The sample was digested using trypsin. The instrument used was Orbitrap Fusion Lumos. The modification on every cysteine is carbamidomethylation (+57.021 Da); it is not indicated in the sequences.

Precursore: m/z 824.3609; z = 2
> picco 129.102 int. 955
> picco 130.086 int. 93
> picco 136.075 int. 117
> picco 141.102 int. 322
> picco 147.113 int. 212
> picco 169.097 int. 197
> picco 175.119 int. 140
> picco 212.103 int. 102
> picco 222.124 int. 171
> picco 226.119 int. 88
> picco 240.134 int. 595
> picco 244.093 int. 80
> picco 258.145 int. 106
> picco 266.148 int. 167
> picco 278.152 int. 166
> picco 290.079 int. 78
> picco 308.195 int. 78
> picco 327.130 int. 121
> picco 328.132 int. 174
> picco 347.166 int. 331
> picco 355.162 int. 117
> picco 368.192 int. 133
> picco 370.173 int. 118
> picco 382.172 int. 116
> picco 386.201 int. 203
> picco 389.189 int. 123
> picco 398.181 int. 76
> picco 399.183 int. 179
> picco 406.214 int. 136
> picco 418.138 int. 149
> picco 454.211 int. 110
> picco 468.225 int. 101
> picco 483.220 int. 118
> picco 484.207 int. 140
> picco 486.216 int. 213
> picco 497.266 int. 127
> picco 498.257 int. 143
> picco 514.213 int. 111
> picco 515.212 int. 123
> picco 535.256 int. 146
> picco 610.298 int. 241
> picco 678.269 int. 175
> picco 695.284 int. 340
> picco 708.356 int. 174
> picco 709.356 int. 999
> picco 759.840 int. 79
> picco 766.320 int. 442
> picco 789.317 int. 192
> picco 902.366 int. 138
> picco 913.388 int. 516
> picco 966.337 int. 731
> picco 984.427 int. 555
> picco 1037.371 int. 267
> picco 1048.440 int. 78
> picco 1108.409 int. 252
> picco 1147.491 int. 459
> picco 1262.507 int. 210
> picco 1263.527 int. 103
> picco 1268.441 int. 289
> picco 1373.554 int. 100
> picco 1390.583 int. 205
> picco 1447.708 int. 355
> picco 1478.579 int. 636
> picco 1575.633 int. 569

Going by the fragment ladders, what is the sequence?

Precursor record: m/z 824.3609 | charge 2+ | neutral mass 1646.707 Da.

y fragments, read from the C-terminus, starting with one water and one proton (19.018):
y1 147.113: +128.095 = K
y2 278.152: +131.039 = M
y3 406.214: +128.062 = Q
y4 535.256: +129.042 = E
y5 695.284: +160.028 = C(+57.02)
y6 766.320: +71.036 = A
y7 913.388: +147.068 = F
y8 984.427: +71.039 = A
y9 1147.491: +163.064 = Y
y10 1262.507: +115.016 = D
y11 1390.583: +128.076 = Q
Whole peptide (MH+) minus the last y ion: 257.13 = perhaps A + W, or E + K, or R + T (order unknown)

Stepping through the b ions from the N-terminus, beginning from a proton (1.007):
b2 258.145: +257.138 = perhaps E + K, or R + T (order unknown)
b3 386.201: +128.056 = Q

Reading, N- to C-terminus: <257.138>QDYAFACEQMK (unresolved stretches are given as masses).

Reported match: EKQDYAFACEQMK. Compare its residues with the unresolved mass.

Gap 257.138 -> EK (257.138)
The whole peptide comes to 1646.707 Da, against 1646.707 measured.

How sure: confident, 99%
Peak assignments:
y1-H2O	129.102
y1-NH3	130.086
Y immonium	136.075
y1	147.113
b2-H2O	240.134
b2	258.145
y2	278.152
b3-H2O	368.192
b3	386.201
y3-NH3	389.189
y3	406.214
internal CEQ	418.138
b4-H2O	483.220
b4-NH3	484.207
y4	535.256
y5	695.284
y12^2+	759.840
y6	766.320
y7	913.388
y8	984.427
y9	1147.491
y10	1262.507
y11-NH3	1373.554
y11	1390.583